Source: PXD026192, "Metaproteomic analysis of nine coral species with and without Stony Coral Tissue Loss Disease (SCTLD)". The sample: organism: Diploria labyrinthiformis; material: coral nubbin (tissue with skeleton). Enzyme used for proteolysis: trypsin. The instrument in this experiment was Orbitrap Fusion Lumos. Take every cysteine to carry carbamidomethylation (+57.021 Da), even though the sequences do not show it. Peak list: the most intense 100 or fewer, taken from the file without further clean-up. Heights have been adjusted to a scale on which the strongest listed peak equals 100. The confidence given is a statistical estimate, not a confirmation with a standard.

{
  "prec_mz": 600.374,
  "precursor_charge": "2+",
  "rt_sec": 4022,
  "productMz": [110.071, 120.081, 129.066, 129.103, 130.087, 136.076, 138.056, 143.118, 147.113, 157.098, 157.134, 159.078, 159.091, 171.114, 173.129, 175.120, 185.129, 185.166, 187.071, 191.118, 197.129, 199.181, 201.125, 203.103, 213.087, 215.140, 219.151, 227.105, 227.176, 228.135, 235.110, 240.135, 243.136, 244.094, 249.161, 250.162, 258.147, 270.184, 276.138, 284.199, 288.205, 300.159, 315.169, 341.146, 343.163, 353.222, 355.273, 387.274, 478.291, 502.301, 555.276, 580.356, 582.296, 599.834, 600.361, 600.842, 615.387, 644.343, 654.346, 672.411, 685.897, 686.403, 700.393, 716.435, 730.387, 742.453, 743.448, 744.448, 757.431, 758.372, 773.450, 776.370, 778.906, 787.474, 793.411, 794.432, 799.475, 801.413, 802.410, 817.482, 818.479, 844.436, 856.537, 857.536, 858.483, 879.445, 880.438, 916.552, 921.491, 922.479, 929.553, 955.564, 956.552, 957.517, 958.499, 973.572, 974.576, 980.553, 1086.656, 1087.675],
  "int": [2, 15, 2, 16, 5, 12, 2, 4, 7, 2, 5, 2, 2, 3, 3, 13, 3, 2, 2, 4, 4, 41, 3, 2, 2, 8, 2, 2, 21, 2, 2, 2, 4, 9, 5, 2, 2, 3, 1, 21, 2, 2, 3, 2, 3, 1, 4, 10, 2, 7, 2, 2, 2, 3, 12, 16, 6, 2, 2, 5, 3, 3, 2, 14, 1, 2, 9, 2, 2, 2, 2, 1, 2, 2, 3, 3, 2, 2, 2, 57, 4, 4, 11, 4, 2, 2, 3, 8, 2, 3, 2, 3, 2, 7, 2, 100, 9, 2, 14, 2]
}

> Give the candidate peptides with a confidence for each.
1. ILGVTTLDIVR | very high

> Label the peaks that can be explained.
129.103 int GV-CO, 143.118 int LG-CO, 157.098 int GV, 171.114 int LG, 173.129 int VT-CO, 175.120 y1, 197.129 int TL-H2O, 199.181 a2, 201.125 int VT, 203.103 int TT, 215.140 int TL, 227.176 b2, 240.135 int GVT-H2O, 258.147 int GVT, 270.184 int LGV, 284.199 b3, 387.274 y3, 502.301 y4, 615.387 y5, 716.435 y6, 799.475 y7-H2O, 817.482 y7, 818.479 y7 isotope, 916.552 y8, 955.564 y9-H2O, 956.552 y9-NH3, 973.572 y9, 974.576 y9 isotope, 1086.656 y10

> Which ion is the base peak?
The ion y9 gives the peak at m/z 973.572; it corresponds to the last 9 residues (GVTTLDIVR), charge 1+.

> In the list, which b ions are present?
b2 and b3.

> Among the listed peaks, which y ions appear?
y1, y3, y4, y5, y6, y7, y8, y9 and y10.